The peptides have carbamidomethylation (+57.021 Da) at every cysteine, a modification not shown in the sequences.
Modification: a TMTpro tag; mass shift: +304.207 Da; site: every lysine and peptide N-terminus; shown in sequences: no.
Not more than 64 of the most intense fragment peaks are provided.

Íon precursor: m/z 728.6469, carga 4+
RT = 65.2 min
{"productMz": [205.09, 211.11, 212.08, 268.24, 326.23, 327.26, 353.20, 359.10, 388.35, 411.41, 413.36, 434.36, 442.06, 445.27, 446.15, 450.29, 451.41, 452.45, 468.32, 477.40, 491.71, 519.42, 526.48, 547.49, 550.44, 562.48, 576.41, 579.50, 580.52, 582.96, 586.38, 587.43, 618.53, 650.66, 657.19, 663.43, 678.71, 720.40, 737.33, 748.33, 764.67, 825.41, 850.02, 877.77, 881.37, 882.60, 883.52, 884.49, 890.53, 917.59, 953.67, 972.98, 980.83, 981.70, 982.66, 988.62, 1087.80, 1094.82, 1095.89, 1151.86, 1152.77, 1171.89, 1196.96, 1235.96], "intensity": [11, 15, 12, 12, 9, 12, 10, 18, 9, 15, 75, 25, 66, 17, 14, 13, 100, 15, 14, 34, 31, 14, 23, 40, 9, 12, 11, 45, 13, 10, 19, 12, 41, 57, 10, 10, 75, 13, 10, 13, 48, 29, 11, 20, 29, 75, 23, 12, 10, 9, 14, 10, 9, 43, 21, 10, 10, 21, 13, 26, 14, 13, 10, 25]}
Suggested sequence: ELMM[Oxidation]GVLGPLSIDPNM[Oxidation]LNAQK (prob. 65%); else ELM[Oxidation]MGVLGPLSIDPNM[Oxidation]LNAQK (prob. 35%)
The peaks do not settle the modification site.
From protein: Actin cross-linking family 7 (Macf1, B1ARU4); Observed mass: 2910.558 Da
Peak annotations for the first candidate: 451.41: y(1), 579.50: y(2), 650.66: y(3), 764.67: y(4), 877.77: y(5), 1235.96: y(8), 618.53: y(8)²⁺, 881.37: y(13)²⁺, 434.36: b(1), 547.49: b(2), 678.71: b(3), 825.41: b(4), 413.36: b(4)²⁺, 882.60: b(5), 442.06: b(5)²⁺, 981.70: b(6), 491.71: b(6)²⁺, 1094.82: b(7), 1151.86: b(8), 562.48: y(2)-NH3, 953.67: a(6), 452.45: y(1)+i, 580.52: y(2)+i, 883.52: b(5)+i, 982.66: b(6)+i, 1095.89: b(7)+i, 1152.77: b(8)+i

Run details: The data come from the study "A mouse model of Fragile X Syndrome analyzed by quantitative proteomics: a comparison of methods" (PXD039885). The sample was obtained from Mus musculus. The study compares seven quantitative proteomics strategies (label-free DDA, BoxCar, DIA, and several TMTpro methods including MS2, SPS-MS3, real-time search and complementary ion quantification) on cerebellum from wild type and Fmr1 knockout mice, a model of Fragile X Syndrome. Four biological replicates per genotype, each pooled from three mice, were prepared. In TMT runs all samples of both genotypes are multiplexed in one run. Conditions of this sample: material: cerebellum; tmt mix: wild type and Fmr1 knockout. Cleavage enzyme: trypsin. MS instrument: Orbitrap Eclipse | fragmentation: HCD. Fragment m/z values are accurate only to about 0.5.